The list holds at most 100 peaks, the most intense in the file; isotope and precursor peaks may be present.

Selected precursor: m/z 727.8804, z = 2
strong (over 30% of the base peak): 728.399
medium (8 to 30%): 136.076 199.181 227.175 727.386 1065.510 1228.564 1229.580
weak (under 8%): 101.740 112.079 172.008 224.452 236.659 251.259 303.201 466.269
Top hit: LLYENDQIYGVK (0.90)
Chemical formula: C67H103N15O21 | Monoisotopic mass: 1453.7453 Da | Error: +0.7 ppm | Explained intensity: 36% | Cleavages seen: 4 of 11 | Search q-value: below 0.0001 | Neutral mass: 1453.746 Da | Residues the ladder does not order: E4-I8, G10-K12
Peak labels: y10 (1228.564) | y9 (1065.510) | a2 (199.181) | imm. Y (136.076) | b2 (227.175) | y4 (466.269) | y3 (303.201)

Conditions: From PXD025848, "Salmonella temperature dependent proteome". The sample was sourced from Salmonella enterica subsp. enterica serovar Typhimurium str. 14028S. Enzyme: trypsin. For these measurements the instrument was Q Exactive.